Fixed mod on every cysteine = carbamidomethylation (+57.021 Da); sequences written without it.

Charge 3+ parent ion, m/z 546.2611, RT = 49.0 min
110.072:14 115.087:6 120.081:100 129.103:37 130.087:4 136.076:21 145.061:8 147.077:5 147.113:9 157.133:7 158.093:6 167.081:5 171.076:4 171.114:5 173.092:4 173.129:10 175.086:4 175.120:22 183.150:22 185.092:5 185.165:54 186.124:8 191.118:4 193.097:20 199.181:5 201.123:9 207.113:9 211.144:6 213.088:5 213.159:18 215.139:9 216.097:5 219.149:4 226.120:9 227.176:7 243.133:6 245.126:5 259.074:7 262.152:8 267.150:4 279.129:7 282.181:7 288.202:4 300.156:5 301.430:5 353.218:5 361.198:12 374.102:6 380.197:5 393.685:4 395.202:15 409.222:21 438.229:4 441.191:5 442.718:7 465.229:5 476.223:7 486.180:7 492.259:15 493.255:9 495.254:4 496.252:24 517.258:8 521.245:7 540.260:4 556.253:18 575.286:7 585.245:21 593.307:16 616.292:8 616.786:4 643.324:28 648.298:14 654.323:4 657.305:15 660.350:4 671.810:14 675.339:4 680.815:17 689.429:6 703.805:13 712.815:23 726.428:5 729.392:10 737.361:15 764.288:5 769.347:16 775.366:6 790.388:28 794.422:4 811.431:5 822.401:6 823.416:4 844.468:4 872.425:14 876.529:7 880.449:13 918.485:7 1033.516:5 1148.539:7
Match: VLEM[Oxidation]DDKFFTGYR [near certain, 99%]
Modified residues: oxidation on M4 | Calculated monoisotopic mass: 1635.7603 Da | Precursor error: +0.7 ppm | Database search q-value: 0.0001 | Source protein: Xanthine dehydrogenase/oxidase (xdh, E7F022) | Organism: Danio rerio | Precursor neutral mass: 1635.761 Da | Stretches of unproven order: G11-Y12
Peaks accounted for: imm F 120.081, imm Y 136.076, y1-NH3 158.093, y1 175.120, a2 185.165, b2 213.159, y3 395.202, y4 496.252, y8(2+) 517.258, precursor-H2O(3+) 540.260, y10-CH4SO(2+) 616.292, y5 643.324, y10(2+) 648.298, y11-CH4SO(2+) 680.815, y11-H2O(2+) 703.805, y11(2+) 712.815, y12(2+) 769.347, y6 790.388, y7 918.485, y8 1033.516, y9 1148.539

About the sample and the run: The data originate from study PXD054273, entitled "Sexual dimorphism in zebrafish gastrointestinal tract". Biological source: Danio rerio. GI tract homogenized in 1% SDS with sonication; proteins run ~2 cm into 12% SDS-PAGE, in-gel reduction, alkylation and trypsin digestion; peptides extracted with formic acid/acetonitrile; label-free LC-MS/MS on Q Exactive HF. The sample: material: gastrointestinal tract. The peptides result from digestion with trypsin. Mass spectrometer Q Exactive HF, fragmentation HCD.